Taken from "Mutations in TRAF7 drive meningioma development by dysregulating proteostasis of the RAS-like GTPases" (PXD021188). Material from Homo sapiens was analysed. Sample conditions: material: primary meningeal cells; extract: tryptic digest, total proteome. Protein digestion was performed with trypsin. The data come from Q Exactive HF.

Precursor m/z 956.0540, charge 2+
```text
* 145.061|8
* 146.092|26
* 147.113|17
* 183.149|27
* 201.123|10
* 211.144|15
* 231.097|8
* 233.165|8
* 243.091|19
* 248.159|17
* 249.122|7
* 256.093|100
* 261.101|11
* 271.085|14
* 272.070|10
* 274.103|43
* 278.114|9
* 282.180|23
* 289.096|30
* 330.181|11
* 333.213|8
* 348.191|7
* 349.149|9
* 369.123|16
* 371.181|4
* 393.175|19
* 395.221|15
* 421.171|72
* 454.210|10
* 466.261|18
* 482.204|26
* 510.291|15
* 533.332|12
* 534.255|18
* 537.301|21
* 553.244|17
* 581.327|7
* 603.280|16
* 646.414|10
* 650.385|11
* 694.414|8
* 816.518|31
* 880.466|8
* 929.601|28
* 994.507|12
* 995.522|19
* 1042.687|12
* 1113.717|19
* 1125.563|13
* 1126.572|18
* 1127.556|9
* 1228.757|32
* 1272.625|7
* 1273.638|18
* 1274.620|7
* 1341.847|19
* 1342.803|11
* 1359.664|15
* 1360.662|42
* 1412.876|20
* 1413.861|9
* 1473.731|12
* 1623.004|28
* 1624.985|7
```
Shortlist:
1. QC[Carbamidomethyl]PLALDAILGLLSLSVK | secure
Mods: carbamidomethylation on C2 | Elemental formula: C86H151N21O25S | Calculated mass: 1910.0911 Da | Precursor mass error: +1.2 ppm | Backbone bonds with an ion: 12 of 17 | Source protein: Anaphase-promoting complex subunit 7 (ANAPC7, Q9UJX3) | Protein's organism: Homo sapiens | Residues the ladder does not order: Q1-C2, P3-L4, G11-L12, S14-L15, S16-V17
Fragment ions: 147.113 y1; 333.213 y3; 533.332 y5; 646.414 y6; 816.518 y8; 929.601 y9; 1042.687 y10; 1113.717 y11; 1228.757 y12; 1341.847 y13; 1412.876 y14; 1623.004 y16; 289.096 b2; 271.085 b2-H2O; 272.070 b2-NH3; 369.123 b3-NH3; 482.204 b4-NH3; 553.244 b5-NH3; 261.101 a2; 282.180 int PLA; 510.291 int PLALD; 581.327 int PLALDA